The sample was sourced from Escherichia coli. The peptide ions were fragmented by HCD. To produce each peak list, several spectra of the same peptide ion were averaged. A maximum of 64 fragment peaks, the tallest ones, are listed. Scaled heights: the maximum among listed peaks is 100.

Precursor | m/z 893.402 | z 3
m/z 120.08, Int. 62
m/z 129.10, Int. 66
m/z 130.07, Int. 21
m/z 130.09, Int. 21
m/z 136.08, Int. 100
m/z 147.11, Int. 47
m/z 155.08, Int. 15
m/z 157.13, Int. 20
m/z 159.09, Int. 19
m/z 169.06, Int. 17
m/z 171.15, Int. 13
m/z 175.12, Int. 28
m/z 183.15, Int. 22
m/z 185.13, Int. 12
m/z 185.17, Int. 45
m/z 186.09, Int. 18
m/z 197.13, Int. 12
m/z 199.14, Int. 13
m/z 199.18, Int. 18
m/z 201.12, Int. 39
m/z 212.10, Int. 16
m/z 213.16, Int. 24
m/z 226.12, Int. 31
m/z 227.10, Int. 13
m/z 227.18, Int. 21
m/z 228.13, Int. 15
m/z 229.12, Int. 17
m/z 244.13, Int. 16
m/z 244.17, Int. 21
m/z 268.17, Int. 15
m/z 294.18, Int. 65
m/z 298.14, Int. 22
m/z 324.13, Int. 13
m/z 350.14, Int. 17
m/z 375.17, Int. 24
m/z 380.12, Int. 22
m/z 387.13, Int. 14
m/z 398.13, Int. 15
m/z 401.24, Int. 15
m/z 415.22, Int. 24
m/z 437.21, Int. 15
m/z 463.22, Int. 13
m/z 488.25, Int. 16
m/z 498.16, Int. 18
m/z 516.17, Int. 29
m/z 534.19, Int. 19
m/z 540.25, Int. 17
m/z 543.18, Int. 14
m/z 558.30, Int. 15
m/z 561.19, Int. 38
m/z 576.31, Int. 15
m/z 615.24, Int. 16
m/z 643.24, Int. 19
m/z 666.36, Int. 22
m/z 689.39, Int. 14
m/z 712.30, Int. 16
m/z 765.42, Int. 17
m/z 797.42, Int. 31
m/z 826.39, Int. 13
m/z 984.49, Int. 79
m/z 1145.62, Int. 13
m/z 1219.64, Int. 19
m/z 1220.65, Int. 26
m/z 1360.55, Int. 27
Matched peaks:
y1 +K: 147.11
y2 +F: 294.18
y4 +MD: 540.25
y6 +GD: 712.30
b2 +E[Glu->pyro-Glu]G: 169.06
b4 +DN: 398.13
b5 +Y: 561.19
y1-H2O: 129.10
y1-NH3: 130.09
y12-H2O: 1360.55
b4-H2O: 380.12
b5-H2O: 543.18
b6-NH3: 643.24
internal VLSD: 415.22
imm(F): 120.08
imm(Y): 136.08
Best candidate: E[Glu->pyro-Glu]GDNYVVLSDILGDEDHLGDMDFK
Estimated confidence: 0.90
Modifications: cyclisation to pyroglutamate on E1
Elemental formula: C116H172N28O43S
Explained intensity: 37%
Cleavages seen: 7 of 23
Protein's organism: Escherichia coli
Order not fixed by the main ion series: E1-G2, D3-N4, V6-L18, G19-D20, M21-D22